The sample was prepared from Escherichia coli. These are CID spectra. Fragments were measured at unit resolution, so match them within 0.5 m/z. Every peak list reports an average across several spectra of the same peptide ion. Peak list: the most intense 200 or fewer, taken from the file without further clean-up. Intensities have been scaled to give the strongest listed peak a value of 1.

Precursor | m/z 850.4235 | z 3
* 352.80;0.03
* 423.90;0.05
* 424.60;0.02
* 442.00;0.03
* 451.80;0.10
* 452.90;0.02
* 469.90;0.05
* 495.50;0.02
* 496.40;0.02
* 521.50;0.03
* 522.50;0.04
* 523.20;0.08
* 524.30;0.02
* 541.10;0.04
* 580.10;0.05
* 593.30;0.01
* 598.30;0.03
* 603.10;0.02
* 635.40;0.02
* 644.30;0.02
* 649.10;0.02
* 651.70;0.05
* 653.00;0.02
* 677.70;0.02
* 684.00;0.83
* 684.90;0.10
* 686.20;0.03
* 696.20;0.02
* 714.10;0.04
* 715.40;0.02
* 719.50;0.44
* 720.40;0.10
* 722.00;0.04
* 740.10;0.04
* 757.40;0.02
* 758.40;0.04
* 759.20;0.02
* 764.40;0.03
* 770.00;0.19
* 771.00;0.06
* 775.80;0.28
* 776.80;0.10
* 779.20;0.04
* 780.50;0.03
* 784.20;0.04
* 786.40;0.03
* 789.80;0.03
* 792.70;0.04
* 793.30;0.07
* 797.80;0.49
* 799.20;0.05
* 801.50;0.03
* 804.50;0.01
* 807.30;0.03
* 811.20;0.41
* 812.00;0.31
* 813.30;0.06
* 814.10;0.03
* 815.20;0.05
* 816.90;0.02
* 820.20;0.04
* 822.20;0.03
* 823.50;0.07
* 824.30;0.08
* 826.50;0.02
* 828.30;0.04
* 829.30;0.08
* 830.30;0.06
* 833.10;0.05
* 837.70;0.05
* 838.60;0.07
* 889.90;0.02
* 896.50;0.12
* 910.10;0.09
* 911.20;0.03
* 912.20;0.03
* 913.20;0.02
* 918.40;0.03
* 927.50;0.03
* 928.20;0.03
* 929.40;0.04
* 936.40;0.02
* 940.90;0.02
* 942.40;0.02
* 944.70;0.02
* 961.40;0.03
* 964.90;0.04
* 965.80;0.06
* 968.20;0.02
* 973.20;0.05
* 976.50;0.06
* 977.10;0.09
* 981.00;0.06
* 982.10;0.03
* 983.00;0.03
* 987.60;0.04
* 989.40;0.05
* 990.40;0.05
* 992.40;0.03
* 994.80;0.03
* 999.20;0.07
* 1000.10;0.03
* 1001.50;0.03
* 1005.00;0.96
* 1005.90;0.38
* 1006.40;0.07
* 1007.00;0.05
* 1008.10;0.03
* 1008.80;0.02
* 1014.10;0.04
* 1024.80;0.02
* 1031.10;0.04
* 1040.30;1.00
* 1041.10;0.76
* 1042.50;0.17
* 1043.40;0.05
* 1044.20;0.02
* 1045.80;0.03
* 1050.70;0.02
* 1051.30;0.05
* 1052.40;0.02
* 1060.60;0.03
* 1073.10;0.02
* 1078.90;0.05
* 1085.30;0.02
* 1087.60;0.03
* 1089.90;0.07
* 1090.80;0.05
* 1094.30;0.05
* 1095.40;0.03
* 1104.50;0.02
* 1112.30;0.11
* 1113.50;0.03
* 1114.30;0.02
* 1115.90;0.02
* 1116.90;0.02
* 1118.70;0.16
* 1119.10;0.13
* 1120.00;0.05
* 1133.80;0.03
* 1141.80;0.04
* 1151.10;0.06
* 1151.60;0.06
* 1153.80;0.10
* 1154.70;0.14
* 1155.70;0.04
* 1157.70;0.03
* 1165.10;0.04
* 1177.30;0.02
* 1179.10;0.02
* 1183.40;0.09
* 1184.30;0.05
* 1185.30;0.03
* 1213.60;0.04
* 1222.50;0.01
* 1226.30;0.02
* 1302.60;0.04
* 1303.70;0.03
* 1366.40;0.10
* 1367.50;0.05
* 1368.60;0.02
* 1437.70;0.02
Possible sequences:
#1 ELAGVAGC[Carbamidomethyl]AVAIAPPEM[Oxidation]YIDMAKR (confidence 65%)
#2 ELAGVAGC[Carbamidomethyl]AVAIAPPEMYIDM[Oxidation]AKR (confidence 35%)
The site of the modification is ambiguous.
Peak labels (best match): 1366.40 (y11) | 684.00 (y11++) | 719.50 (y12++) | 775.80 (y13++) | 811.20 (y14++) | 1005.00 (y18++) | 1040.30 (y19++) | 1118.70 (y21++) | 1153.80 (y22++) | 541.10 (b6) | 829.30 (b9) | 928.20 (b10) | 1112.30 (b12) | 1183.40 (b13) | 523.20 (b6-H2O) | 896.50 (y16++ or y7) | 524.30 (b6-H2O 13C) | 1113.50 (b12 13C) | 1184.30 (b13 13C) | 1367.50 (y11 13C)